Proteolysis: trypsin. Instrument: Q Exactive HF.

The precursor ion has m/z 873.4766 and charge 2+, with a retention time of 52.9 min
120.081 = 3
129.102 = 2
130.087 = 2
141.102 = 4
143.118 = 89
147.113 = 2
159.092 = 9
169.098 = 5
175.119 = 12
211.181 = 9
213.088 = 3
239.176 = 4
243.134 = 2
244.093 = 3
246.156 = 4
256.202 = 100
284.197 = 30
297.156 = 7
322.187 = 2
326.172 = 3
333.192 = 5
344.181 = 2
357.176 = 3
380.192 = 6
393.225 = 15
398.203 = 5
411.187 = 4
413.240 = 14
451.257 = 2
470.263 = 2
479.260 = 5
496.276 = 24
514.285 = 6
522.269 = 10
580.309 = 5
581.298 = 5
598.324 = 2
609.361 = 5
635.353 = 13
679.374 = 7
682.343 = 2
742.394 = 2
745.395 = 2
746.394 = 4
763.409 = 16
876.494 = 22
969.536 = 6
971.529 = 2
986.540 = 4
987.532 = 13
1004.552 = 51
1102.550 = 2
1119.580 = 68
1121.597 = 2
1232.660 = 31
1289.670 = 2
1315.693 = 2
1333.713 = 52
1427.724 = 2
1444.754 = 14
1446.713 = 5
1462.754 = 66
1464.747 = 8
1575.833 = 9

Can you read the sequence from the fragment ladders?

The precursor ion (m/z 873.4766, charge 2+) has a neutral mass of 1744.939 Da.

Take water plus a proton (19.018) as the start and read the y series from the C-terminus:
y1 175.119: +156.101 = R
y2 246.156: +71.037 = A
y3 393.225: +147.069 = F
y4 522.269: +129.044 = E
y5 635.353: +113.084 = L/I
y6 763.409: +128.056 = Q
y7 876.494: +113.085 = L/I
y8 1004.552: +128.058 = Q
y9 1119.580: +115.028 = D
y10 1232.660: +113.080 = L/I
y11 1333.713: +101.053 = T
y12 1462.754: +129.041 = E
y13 1575.833: +113.079 = L/I
Between the last y ion and the whole peptide (MH+): 170.11 = L/I with the terminal +57.02

The b ions, taken from the N-terminus, build up from a proton (1.007):
b? 284.197: +283.190 = a gap, not read here
b? 413.240: +129.043 = E
b? 514.285: +101.045 = T
b? 742.394: +228.109 = a gap, perhaps D + L/I, or E + V, or M + P

The sequence assigned to this spectrum is [Carbamidomethyl]-LLETIDQLQLEFAR, and its computed mass is 1744.936 Da. These steps cannot tell L from I.

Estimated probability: 85%
Matched peaks:
120.081 → imm(F)
143.118 → a1
175.119 → y1
243.134 → LE internal
244.093 → DQ internal
246.156 → y2
256.202 → a2
284.197 → b2
326.172 → LET-H2O internal
344.181 → LET internal
357.176 → IDQ internal
393.225 → y3
413.240 → b3
470.263 → IDQL internal
496.276 → b4-H2O
514.285 → b4
522.269 → y4
609.361 → b5-H2O
635.353 → y5
742.394 → b6
745.395 → y6-H2O
763.409 → y6
876.494 → y7
986.540 → y8-H2O
987.532 → y8-NH3
1004.552 → y8
1102.550 → y9-NH3
1119.580 → y9
1232.660 → y10
1315.693 → y11-H2O
1333.713 → y11
1444.754 → y12-H2O
1462.754 → y12
1575.833 → y13